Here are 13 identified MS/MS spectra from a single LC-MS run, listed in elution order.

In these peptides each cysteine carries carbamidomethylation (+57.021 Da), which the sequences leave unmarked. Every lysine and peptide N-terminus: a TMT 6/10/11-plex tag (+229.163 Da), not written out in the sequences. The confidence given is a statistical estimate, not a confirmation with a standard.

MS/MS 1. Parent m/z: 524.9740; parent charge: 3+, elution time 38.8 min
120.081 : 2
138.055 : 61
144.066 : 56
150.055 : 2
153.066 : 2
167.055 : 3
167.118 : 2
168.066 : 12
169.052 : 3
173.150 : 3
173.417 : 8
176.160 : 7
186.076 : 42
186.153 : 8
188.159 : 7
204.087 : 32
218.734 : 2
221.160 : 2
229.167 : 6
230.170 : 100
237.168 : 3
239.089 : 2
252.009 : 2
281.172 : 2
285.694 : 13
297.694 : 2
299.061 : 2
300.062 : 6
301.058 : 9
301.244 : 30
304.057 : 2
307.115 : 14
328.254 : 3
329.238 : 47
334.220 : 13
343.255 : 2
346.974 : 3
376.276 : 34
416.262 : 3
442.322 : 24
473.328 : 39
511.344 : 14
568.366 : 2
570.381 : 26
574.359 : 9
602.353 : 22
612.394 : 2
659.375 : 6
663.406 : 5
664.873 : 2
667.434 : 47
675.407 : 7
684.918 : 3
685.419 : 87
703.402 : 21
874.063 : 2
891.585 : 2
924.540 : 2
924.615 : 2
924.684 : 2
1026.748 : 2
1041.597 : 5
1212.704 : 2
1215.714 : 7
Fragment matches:
| m/z | ion |
|---|---|
| 138.055 | ox HexNAc fragment |
| 144.066 | ox HexNAc fragment |
| 168.066 | ox HexNAc-2H2O |
| 186.076 | ox HexNAc-H2O |
| 204.087 | ox HexNAc |
| 230.170 | whole tag |
| 237.168 | y2(2+) |
| 285.694 | y3(2+) |
| 301.244 | a1 |
| 329.238 | b1 |
| 334.220 | y4(2+) |
| 376.276 | y1 |
| 442.322 | b2 |
| 473.328 | y2 |
| 570.381 | y3 |
| 574.359 | a3 |
| 602.353 | b3 |
| 667.434 | y4 |
| 675.407 | a4 |
| 685.419 | Y0(2+) |
| 703.402 | b4 |
| 1041.597 | y7 |
Peptide: VLCT(+203.08)PPPK (strong)
Calculated mass: 1571.8999 Da; Matched intensity: 82%; Protein: Membrane cofactor protein (CD46, P15529)

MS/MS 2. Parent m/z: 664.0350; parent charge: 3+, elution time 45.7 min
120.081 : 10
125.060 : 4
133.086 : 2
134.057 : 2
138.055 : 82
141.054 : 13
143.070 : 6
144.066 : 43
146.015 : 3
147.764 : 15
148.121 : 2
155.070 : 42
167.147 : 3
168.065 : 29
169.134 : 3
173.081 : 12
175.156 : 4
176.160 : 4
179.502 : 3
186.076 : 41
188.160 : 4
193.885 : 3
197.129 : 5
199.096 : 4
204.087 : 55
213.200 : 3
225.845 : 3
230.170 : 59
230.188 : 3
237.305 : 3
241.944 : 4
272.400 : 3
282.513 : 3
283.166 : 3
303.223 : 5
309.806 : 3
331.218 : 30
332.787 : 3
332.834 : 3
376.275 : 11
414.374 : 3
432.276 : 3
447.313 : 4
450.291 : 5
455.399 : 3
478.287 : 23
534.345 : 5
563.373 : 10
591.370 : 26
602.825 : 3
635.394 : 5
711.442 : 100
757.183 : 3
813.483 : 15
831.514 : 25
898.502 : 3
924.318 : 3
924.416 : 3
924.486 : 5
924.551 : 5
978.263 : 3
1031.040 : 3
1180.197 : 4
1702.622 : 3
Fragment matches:
| m/z | ion |
|---|---|
| 120.081 | imm(F) |
| 138.055 | ox HexNAc fragment |
| 144.066 | ox HexNAc fragment |
| 168.065 | ox HexNAc-2H2O |
| 169.134 | PV-CO internal |
| 186.076 | ox HexNAc-H2O |
| 197.129 | PV internal |
| 204.087 | ox HexNAc |
| 230.170 | whole tag |
| 303.223 | a1 |
| 331.218 | b1 |
| 376.275 | y1 |
| 447.313 | y2 |
| 450.291 | a2 |
| 478.287 | b2 |
| 534.345 | y3 |
| 563.373 | a3 |
| 591.370 | b3 |
| 635.394 | y4 |
| 711.442 | Y0(2+) |
| 831.514 | y6 |
Peptide: TFIPVTSAK + O-linked sugar of composition HexNAc2Hex1 (+568.212 Da) (site open) (strong)

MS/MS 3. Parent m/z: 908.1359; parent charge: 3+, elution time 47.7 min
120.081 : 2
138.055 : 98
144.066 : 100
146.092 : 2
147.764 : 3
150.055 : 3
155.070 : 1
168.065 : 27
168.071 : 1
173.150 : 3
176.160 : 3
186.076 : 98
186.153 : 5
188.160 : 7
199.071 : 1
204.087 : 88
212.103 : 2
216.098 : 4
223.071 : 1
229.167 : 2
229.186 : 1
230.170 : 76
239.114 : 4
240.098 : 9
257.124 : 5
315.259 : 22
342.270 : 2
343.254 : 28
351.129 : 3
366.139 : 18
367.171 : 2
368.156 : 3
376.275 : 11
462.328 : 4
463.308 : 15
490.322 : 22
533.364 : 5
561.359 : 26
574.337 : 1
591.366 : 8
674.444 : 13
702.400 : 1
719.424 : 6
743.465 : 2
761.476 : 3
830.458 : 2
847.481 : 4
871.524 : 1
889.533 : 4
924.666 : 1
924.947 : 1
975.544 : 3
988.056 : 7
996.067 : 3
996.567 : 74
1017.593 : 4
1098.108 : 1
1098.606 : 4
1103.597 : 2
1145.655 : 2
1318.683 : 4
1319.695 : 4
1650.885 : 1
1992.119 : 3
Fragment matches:
| m/z | ion |
|---|---|
| 120.081 | imm(F) |
| 138.055 | ox HexNAc fragment |
| 144.066 | ox HexNAc fragment |
| 168.065 | ox HexNAc-2H2O |
| 186.076 | ox HexNAc-H2O |
| 204.087 | ox HexNAc |
| 216.098 | SQ internal |
| 230.170 | whole tag |
| 257.124 | QQ internal |
| 315.259 | a1 |
| 343.254 | b1 |
| 366.139 | ox HexHexNAc |
| 376.275 | y1 |
| 462.328 | a2 |
| 463.308 | y2 |
| 490.322 | b2 |
| 533.364 | a3 |
| 561.359 | b3 |
| 574.337 | y3-NH3 |
| 591.366 | y3 |
| 674.444 | b4 |
| 702.400 | y4-NH3 |
| 719.424 | y4 |
| 743.465 | b5-H2O |
| 761.476 | b5 |
| 830.458 | y5-NH3 |
| 847.481 | y5 |
| 871.524 | b6-H2O |
| 889.533 | b6 |
| 975.544 | y6 |
| 996.567 | Y0(2+) |
| 1017.593 | b7 |
| 1098.108 | Y1(2+) |
| 1103.597 | y7 |
| 1145.655 | b8 |
| 1318.683 | y9 |
| 1319.695 | y9 M+1 |
| 1992.119 | Y0 |
Peptide: IFAISQQQQQQSK, carrying O-linked sugar of composition HexNAc2Hex2 (+730.264 Da) at an undetermined site (strong)

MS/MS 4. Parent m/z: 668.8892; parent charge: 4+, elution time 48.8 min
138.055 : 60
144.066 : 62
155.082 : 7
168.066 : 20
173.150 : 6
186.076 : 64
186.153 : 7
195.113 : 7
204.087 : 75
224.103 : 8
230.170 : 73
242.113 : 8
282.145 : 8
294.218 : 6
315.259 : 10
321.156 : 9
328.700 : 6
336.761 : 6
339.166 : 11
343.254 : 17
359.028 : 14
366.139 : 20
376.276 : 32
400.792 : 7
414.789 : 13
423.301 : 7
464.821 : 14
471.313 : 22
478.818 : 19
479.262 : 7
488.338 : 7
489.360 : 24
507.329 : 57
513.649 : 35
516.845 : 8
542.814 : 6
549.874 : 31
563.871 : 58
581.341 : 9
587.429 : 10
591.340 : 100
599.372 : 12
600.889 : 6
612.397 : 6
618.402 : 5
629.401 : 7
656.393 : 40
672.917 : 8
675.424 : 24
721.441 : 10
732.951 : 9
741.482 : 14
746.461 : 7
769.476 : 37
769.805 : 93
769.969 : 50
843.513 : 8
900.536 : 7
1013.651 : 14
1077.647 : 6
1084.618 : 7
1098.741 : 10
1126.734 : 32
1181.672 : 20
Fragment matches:
| m/z | ion |
|---|---|
| 138.055 | ox HexNAc fragment |
| 144.066 | ox HexNAc fragment |
| 155.082 | GP internal |
| 168.066 | ox HexNAc-2H2O |
| 186.076 | ox HexNAc-H2O |
| 195.113 | PP internal |
| 204.087 | ox HexNAc |
| 224.103 | PSG-H2O internal |
| 230.170 | whole tag |
| 242.113 | PSG internal |
| 282.145 | PPS internal |
| 294.218 | b1(2+) |
| 339.166 | PPSG internal |
| 366.139 | ox HexHexNAc |
| 376.276 | y1 |
| 414.789 | b3(2+) |
| 478.818 | b4(2+) |
| 489.360 | y2 |
| 507.329 | b5(2+) |
| 542.814 | y9(2+) |
| 563.871 | b6(2+) |
| 587.429 | b1 |
| 591.340 | y10(2+) |
| 612.397 | b7(2+) |
| 618.402 | y3 |
| 675.424 | y4 |
| 732.951 | b10(2+) |
| 746.461 | y5 |
| 769.805 | Y0(3+) |
| 843.513 | y6 |
| 900.536 | y7 |
| 1013.651 | b5 |
| 1084.618 | y9 |
| 1098.741 | a6 |
| 1126.734 | b6 |
| 1181.672 | y10 |
Peptide: KLQQGIPPS(+365.13)GPAGELK (strong)
Calculated mass: 2671.5252 Da; Matched intensity: 71%; Protein: Nucleobindin-2 (NUCB2, P80303)

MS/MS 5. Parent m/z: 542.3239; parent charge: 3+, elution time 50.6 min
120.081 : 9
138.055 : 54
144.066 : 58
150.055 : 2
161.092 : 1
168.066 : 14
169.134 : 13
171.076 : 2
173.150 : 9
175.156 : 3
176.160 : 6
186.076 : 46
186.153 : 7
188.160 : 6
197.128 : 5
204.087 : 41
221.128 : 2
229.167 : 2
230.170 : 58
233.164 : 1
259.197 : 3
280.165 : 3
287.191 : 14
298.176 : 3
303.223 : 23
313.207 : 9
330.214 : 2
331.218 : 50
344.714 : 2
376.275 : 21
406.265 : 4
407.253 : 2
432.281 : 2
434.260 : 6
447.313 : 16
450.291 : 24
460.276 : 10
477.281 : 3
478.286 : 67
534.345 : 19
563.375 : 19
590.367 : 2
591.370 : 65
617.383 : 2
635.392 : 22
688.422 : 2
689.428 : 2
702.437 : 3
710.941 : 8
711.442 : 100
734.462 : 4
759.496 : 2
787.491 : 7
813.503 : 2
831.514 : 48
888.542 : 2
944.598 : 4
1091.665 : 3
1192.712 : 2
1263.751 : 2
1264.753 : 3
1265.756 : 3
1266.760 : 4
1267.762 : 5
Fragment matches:
| m/z | ion |
|---|---|
| 120.081 | imm(F) |
| 138.055 | ox HexNAc fragment |
| 144.066 | ox HexNAc fragment |
| 168.066 | ox HexNAc-2H2O |
| 169.134 | PV-CO internal |
| 186.076 | ox HexNAc-H2O |
| 197.128 | PV internal |
| 204.087 | ox HexNAc |
| 230.170 | whole tag |
| 280.165 | PVT-H2O internal |
| 298.176 | PVT internal |
| 303.223 | a1 |
| 331.218 | b1 |
| 376.275 | y1 |
| 407.253 | y6-H2O(2+) |
| 447.313 | y2 |
| 450.291 | a2 |
| 460.276 | b2-H2O |
| 478.286 | b2 |
| 534.345 | y3 |
| 563.375 | a3 |
| 591.370 | b3 |
| 617.383 | y4-H2O |
| 635.392 | y4 |
| 688.422 | b4 |
| 711.442 | Y0(2+) |
| 734.462 | y5 |
| 759.496 | a5 |
| 787.491 | b5 |
| 813.503 | y6-H2O |
| 831.514 | y6 |
| 888.542 | b6 |
| 944.598 | y7 |
| 1091.665 | y8 |
Peptide: TFIPVTSAK, carrying O-linked sugar of composition HexNAc1 (+203.079 Da) at an undetermined site (strong)

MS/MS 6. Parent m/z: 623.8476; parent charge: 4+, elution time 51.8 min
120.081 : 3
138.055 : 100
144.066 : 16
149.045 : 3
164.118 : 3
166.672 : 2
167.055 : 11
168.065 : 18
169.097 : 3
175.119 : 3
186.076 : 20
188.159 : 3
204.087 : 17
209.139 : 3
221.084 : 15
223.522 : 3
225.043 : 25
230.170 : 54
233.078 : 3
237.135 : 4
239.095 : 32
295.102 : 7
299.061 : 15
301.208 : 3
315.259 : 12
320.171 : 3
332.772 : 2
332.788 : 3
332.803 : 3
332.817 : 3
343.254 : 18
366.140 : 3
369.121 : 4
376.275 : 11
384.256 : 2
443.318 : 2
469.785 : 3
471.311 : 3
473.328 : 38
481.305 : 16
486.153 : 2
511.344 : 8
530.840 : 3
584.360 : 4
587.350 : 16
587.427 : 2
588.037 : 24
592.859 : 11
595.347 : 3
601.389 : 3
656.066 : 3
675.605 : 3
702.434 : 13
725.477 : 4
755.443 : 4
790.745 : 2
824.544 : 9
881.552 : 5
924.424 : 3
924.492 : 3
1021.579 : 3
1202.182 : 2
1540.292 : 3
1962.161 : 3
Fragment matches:
| m/z | ion |
|---|---|
| 138.055 | ox HexNAc fragment |
| 144.066 | ox HexNAc fragment |
| 168.065 | ox HexNAc-2H2O |
| 169.097 | PA internal |
| 186.076 | ox HexNAc-H2O |
| 204.087 | ox HexNAc |
| 209.139 | VH-CO internal |
| 230.170 | whole tag |
| 237.135 | VH internal |
| 315.259 | a1 |
| 343.254 | b1 |
| 366.140 | ox HexHexNAc |
| 376.275 | y1 |
| 469.785 | y6(2+) |
| 473.328 | y2 |
| 481.305 | b7(2+) |
| 511.344 | b3 |
| 530.840 | b8(2+) |
| 584.360 | y3-NH3 |
| 588.037 | Y0(3+) |
| 601.389 | y3 |
| 702.434 | y4 |
| 725.477 | b5 |
| 824.544 | b6 |
| 881.552 | Y0(2+) |
Peptide: LPALTVHVTQPK with O-linked sugar of composition HexNAc2Hex2 (+730.264 Da); the site is not settled (strong)

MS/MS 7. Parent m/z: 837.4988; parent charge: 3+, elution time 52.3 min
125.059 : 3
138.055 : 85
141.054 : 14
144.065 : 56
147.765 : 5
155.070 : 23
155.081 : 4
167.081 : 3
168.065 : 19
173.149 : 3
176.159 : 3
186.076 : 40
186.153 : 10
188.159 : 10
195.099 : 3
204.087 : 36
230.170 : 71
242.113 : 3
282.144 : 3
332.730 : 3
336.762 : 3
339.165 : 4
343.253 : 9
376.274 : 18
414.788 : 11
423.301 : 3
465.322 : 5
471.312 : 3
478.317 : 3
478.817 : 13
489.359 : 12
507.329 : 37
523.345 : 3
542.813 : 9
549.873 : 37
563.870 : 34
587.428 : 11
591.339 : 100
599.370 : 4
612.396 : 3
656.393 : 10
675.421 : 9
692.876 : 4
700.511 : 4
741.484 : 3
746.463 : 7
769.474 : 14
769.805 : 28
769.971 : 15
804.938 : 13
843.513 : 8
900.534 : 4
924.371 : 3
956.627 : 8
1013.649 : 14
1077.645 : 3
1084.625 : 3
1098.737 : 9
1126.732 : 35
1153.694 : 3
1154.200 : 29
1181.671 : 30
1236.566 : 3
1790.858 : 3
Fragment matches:
| m/z | ion |
|---|---|
| 138.055 | ox HexNAc fragment |
| 144.065 | ox HexNAc fragment |
| 155.081 | GP internal |
| 168.065 | ox HexNAc-2H2O |
| 186.076 | ox HexNAc-H2O |
| 204.087 | ox HexNAc |
| 230.170 | whole tag |
| 242.113 | PSG internal |
| 282.144 | PPS internal |
| 339.165 | PPSG internal |
| 376.274 | y1 |
| 414.788 | b3(2+) |
| 478.817 | b4(2+) |
| 489.359 | y2 |
| 507.329 | b5(2+) |
| 542.813 | y9(2+) |
| 563.870 | b6(2+) |
| 587.428 | b1 |
| 591.339 | y10(2+) |
| 612.396 | b7(2+) |
| 675.421 | y4 |
| 700.511 | b2 |
| 746.463 | y5 |
| 769.805 | Y0(3+) |
| 843.513 | y6 |
| 900.534 | y7 |
| 956.627 | b4 |
| 1013.649 | b5 |
| 1084.625 | y9 |
| 1098.737 | a6 |
| 1126.732 | b6 |
| 1154.200 | Y0(2+) |
| 1181.671 | y10 |
Peptide: KLQQGIPPS(+203.08)GPAGELK (strong)
Calculated mass: 2509.4724 Da; Matched intensity: 77%; Protein: Nucleobindin-2 (NUCB2, P80303)

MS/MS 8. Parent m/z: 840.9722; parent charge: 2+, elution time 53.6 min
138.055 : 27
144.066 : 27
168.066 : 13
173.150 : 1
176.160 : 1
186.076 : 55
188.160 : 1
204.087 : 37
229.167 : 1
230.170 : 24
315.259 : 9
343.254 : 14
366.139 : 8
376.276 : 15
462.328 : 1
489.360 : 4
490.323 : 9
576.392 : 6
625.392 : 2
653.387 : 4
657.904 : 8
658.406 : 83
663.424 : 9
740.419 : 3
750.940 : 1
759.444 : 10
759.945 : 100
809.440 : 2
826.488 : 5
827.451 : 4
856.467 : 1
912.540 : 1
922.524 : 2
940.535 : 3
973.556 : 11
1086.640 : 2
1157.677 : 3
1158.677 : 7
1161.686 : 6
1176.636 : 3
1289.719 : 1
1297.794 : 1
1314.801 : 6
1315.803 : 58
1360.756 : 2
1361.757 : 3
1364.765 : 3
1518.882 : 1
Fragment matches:
| m/z | ion |
|---|---|
| 138.055 | ox HexNAc fragment |
| 144.066 | ox HexNAc fragment |
| 168.066 | ox HexNAc-2H2O |
| 186.076 | ox HexNAc-H2O |
| 204.087 | ox HexNAc |
| 230.170 | whole tag |
| 315.259 | a1 |
| 343.254 | b1 |
| 366.139 | ox HexHexNAc |
| 376.276 | y1 |
| 462.328 | a2 |
| 489.360 | y2 |
| 490.323 | b2 |
| 576.392 | y3 |
| 625.392 | a3 |
| 653.387 | b3 |
| 658.406 | Y0(2+) |
| 663.424 | y4 |
| 740.419 | b4 |
| 759.945 | Y1(2+) |
| 809.440 | b5-H2O |
| 826.488 | y5 |
| 827.451 | b5 |
| 912.540 | a6 |
| 922.524 | b6-H2O |
| 940.535 | b6 |
| 973.556 | y6 |
| 1315.803 | Y0 |
| 1518.882 | Y1 |
Peptide: IFYSSIK, carrying O-linked sugar of composition HexNAc1Hex1 (+365.132 Da) at an undetermined site (strong)

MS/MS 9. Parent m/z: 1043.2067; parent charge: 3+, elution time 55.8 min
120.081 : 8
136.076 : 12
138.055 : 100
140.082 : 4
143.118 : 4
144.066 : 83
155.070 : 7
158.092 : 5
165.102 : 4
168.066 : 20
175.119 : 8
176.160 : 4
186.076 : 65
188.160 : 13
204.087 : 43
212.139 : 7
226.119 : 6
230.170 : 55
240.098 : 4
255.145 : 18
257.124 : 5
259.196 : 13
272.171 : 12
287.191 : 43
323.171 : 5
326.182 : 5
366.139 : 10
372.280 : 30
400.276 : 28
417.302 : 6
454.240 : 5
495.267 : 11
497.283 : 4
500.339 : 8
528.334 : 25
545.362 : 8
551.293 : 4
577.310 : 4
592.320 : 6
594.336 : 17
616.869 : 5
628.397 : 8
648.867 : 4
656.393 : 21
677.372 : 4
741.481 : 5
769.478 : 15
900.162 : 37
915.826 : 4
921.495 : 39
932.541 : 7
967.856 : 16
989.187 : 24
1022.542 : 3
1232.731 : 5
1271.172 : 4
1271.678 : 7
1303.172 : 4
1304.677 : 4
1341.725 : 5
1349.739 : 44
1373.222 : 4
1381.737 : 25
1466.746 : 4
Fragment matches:
| m/z | ion |
|---|---|
| 120.081 | imm(F) |
| 136.076 | imm(Y) |
| 138.055 | ox HexNAc fragment |
| 144.066 | ox HexNAc fragment |
| 158.092 | y1-NH3 |
| 168.066 | ox HexNAc-2H2O |
| 175.119 | y1 |
| 186.076 | ox HexNAc-H2O |
| 204.087 | ox HexNAc |
| 226.119 | PQ internal |
| 230.170 | whole tag |
| 255.145 | y2-NH3 |
| 257.124 | QQ internal |
| 259.196 | a1 |
| 272.171 | y2 |
| 287.191 | b1 |
| 323.171 | PPQ internal |
| 366.139 | ox HexHexNAc |
| 372.280 | a2 |
| 400.276 | b2 |
| 497.283 | y4 |
| 500.339 | a3 |
| 528.334 | b3 |
| 577.310 | y5-NH3 |
| 594.336 | y5 |
| 616.869 | y9-CH4SO(2+) |
| 628.397 | a4 |
| 648.867 | y9(2+) |
| 656.393 | b4 |
| 677.372 | y6-CH4SO |
| 741.481 | a5 |
| 769.478 | b5 |
| 921.495 | Y0(3+) |
| 932.541 | b6 |
| 989.187 | Y1(3+) |
| 1232.731 | y9-CH4SO |
| 1381.737 | Y0(2+) |
| 1466.746 | b12 |
Peptide: GIQQLYGGESGFPTKM(+15.99)PPQPR with O-linked sugar of composition HexNAc1Hex1 (+365.132 Da) (unlocalised) (strong)

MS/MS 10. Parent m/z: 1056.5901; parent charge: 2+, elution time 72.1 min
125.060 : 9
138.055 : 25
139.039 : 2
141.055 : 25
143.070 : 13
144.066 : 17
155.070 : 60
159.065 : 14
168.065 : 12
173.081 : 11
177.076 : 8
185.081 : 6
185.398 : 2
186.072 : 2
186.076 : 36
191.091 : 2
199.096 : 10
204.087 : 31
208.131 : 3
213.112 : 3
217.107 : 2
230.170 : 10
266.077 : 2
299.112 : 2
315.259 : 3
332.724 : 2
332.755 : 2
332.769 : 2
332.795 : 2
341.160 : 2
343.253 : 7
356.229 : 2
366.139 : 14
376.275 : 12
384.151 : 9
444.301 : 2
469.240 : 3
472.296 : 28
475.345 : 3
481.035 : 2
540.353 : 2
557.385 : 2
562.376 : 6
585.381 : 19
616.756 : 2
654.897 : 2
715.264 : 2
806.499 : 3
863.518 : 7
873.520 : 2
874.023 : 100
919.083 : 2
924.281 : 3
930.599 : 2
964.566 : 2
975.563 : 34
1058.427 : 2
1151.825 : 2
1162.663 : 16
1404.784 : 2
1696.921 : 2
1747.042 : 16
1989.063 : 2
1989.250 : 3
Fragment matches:
| m/z | ion |
|---|---|
| 138.055 | ox HexNAc fragment |
| 144.066 | ox HexNAc fragment |
| 168.065 | ox HexNAc-2H2O |
| 186.076 | ox HexNAc-H2O |
| 204.087 | ox HexNAc |
| 230.170 | whole tag |
| 315.259 | a1 |
| 343.253 | b1 |
| 366.139 | ox HexHexNAc |
| 376.275 | y1 |
| 444.301 | a2 |
| 472.296 | b2 |
| 475.345 | y2 |
| 557.385 | a3 |
| 562.376 | y3 |
| 585.381 | b3 |
| 806.499 | y5 |
| 863.518 | y6 |
| 874.023 | Y0(2+) |
| 964.566 | y7 |
| 975.563 | Y1(2+) |
| 1162.663 | y9 |
| 1404.784 | y11 |
| 1747.042 | Y0 |
Peptide: IELPTTGPFSVK plus O-linked sugar of composition HexNAc1Hex1 (+365.132 Da), site not determined (strong)

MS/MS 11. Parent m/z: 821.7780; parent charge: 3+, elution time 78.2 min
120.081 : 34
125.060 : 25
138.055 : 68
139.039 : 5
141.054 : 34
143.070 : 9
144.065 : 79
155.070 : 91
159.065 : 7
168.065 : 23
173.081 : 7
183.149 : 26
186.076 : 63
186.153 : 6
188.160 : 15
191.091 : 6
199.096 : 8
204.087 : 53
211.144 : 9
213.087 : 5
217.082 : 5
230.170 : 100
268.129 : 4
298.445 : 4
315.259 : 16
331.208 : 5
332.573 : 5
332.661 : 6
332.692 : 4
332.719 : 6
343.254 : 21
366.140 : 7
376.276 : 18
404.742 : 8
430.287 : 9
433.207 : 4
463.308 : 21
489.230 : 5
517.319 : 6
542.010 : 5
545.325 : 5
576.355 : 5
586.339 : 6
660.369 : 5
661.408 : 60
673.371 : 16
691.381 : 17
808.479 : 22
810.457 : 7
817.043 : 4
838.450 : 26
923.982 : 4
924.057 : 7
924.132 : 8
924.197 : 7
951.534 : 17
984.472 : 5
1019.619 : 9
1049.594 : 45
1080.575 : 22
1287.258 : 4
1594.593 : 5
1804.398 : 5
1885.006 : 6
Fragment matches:
| m/z | ion |
|---|---|
| 120.081 | imm(F) |
| 138.055 | ox HexNAc fragment |
| 144.065 | ox HexNAc fragment |
| 168.065 | ox HexNAc-2H2O |
| 183.149 | PI-CO internal |
| 186.076 | ox HexNAc-H2O |
| 204.087 | ox HexNAc |
| 211.144 | PI internal |
| 230.170 | whole tag |
| 315.259 | a1 |
| 331.208 | y4(2+) |
| 343.254 | b1 |
| 366.140 | ox HexHexNAc |
| 376.276 | y1 |
| 404.742 | y5(2+) |
| 430.287 | b2 |
| 433.207 | FPTS internal |
| 463.308 | y2 |
| 517.319 | b3 |
| 586.339 | b4-H2O |
| 661.408 | y4 |
| 673.371 | b5-H2O |
| 691.381 | b5 |
| 808.479 | y5 |
| 810.457 | a6 |
| 838.450 | b6 |
| 951.534 | b7 |
| 1049.594 | Y0(2+) |
| 1080.575 | b8 |
Peptide: ISSSSFIEPIFPTSK plus O-linked sugar of composition HexNAc1Hex1 (+365.132 Da), site not determined (strong)

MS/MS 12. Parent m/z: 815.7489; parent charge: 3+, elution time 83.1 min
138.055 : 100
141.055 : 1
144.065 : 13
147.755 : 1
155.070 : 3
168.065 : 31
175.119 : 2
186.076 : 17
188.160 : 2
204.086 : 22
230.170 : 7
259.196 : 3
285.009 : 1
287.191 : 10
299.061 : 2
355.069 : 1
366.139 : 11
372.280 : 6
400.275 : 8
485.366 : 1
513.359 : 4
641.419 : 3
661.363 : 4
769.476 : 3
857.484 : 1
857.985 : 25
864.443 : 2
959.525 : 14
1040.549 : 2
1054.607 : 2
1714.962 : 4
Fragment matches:
| m/z | ion |
|---|---|
| 138.055 | ox HexNAc fragment |
| 144.065 | ox HexNAc fragment |
| 168.065 | ox HexNAc-2H2O |
| 175.119 | y1 |
| 186.076 | ox HexNAc-H2O |
| 204.086 | ox HexNAc |
| 230.170 | whole tag |
| 259.196 | a1 |
| 287.191 | b1 |
| 366.139 | ox HexHexNAc |
| 372.280 | a2 |
| 400.275 | b2 |
| 485.366 | a3 |
| 513.359 | b3 |
| 641.419 | b4 |
| 661.363 | y6 |
| 769.476 | b5 |
| 857.985 | Y0(2+) |
| 959.525 | Y1(2+) |
| 1054.607 | b8 |
| 1714.962 | Y0 |
Peptide: GLLQQIGDALSSQR with O-linked sugar of composition HexNAc2Hex2 (+730.264 Da) (unlocalised) (strong)

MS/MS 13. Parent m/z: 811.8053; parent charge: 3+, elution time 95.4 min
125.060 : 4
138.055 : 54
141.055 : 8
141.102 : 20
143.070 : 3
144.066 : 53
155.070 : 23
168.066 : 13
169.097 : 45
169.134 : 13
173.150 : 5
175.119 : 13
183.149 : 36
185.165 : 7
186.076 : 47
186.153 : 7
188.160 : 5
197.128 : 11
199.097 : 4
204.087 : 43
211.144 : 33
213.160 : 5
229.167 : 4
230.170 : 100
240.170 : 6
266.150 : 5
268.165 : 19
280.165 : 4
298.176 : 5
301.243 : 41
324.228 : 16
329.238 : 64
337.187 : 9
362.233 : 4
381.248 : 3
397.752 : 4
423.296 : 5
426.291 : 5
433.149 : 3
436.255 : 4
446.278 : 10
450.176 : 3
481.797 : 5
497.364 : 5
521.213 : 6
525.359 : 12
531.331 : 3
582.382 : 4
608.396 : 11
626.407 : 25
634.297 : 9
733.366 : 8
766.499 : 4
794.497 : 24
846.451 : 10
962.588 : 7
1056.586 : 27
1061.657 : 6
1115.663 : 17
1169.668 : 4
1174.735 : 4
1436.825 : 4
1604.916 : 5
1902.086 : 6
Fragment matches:
| m/z | ion |
|---|---|
| 138.055 | ox HexNAc fragment |
| 141.102 | PA-CO internal |
| 144.066 | ox HexNAc fragment |
| 168.066 | ox HexNAc-2H2O |
| 169.097 | PA internal |
| 169.134 | PV-CO internal |
| 175.119 | y1 |
| 183.149 | IP-CO internal |
| 185.165 | VI-CO internal |
| 186.076 | ox HexNAc-H2O |
| 197.128 | PV internal |
| 204.087 | ox HexNAc |
| 211.144 | IP internal |
| 213.160 | VI internal |
| 230.170 | whole tag |
| 266.150 | PAP internal |
| 268.165 | PAV internal |
| 280.165 | PVT-H2O internal |
| 298.176 | PVT internal |
| 301.243 | a1 |
| 324.228 | IPI internal |
| 329.238 | b1 |
| 337.187 | PAPA internal |
| 381.248 | PAVI internal |
| 423.296 | VIPI internal |
| 426.291 | b2 |
| 433.149 | y3-NH3 |
| 436.255 | PAPAV internal |
| 450.176 | y3 |
| 497.364 | a3 |
| 521.213 | y4 |
| 525.359 | b3 |
| 608.396 | b4-H2O |
| 626.407 | b4 |
| 634.297 | y5 |
| 733.366 | y6 |
| 766.499 | a6 |
| 794.497 | b6 |
| 846.451 | y7 |
| 962.588 | b8 |
| 1056.586 | y9 |
| 1061.657 | b9 |
| 1115.663 | Y0(2+) |
| 1169.668 | y10 |
| 1174.735 | b10 |
| 1436.825 | y13 |
| 1604.916 | y15 |
| 1902.086 | y18 |
Peptide: VPVT(+203.08)PAPAVIPILVIACDR (strong)
Calculated mass: 2432.3916 Da; Matched intensity: 90%; Protein: Alpha-1,3-mannosyl-glycoprotein 2-beta-N-acetylglucosaminyltransferase (MGAT1, P26572)

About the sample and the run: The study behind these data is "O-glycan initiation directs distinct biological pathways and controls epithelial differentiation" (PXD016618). The sample was obtained from Homo sapiens. Reduction, alkylation, tryptic digestion, neuraminidase desialylation, TMT10plex labelling of wild type and GALNT1/2/3 knockout clones, Jacalin lectin weak affinity enrichment, high pH fractionation; nanoLC on Orbitrap Fusion with HCD/ETD fragmentation. The sample: run type: fraction series; strain: HaCaT; material: keratinocyte cell line; extract: Jacalin lectin enriched desialylated O-glycopeptides; method: TMT10plex, Orbitrap Fusion, HCD/ETD; mixed conditions: wild type, GALNT1 knockout, GALNT2 knockout, GALNT3 knockout (three clones each); fraction: high pH fraction 7. enzyme=trypsin.